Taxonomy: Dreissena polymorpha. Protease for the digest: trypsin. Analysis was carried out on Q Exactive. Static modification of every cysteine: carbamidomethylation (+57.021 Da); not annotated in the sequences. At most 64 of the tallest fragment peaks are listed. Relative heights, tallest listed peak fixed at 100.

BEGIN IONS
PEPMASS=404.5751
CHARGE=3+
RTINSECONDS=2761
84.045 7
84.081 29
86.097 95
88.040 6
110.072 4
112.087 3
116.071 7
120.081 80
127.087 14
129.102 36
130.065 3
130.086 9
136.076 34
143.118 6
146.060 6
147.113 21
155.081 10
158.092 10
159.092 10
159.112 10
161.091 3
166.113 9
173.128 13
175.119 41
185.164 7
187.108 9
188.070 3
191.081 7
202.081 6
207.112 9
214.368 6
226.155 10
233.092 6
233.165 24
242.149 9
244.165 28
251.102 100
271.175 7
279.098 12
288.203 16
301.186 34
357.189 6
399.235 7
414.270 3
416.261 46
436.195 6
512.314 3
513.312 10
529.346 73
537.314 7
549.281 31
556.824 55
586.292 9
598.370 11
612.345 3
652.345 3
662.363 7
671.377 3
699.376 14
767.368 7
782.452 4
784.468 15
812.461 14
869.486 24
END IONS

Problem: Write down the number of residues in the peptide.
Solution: Length: 11 residues.

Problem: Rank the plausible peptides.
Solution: VSNIRDLIGPK
Probability: 0.99
Other contenders: nothing close

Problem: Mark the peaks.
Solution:
84.081,immonium K-NH3
86.097,immonium L/I
88.040,immonium D
112.087,immonium R-NH3
129.102,y1-H2O
130.086,y1-NH3
147.113,y1
159.112,a2
187.108,b2
226.155,y2-H2O
244.165,y2
301.186,y3
414.270,y4
513.312,y9^2+
556.824,y10^2+

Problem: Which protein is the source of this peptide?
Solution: phenylalanine--tRNA ligase (DPMN_177105, A0A9D4IIQ1), residues 303 to 313.

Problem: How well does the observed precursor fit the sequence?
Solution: Theoretical m/z = 404.5751, thus error = +0.1 ppm.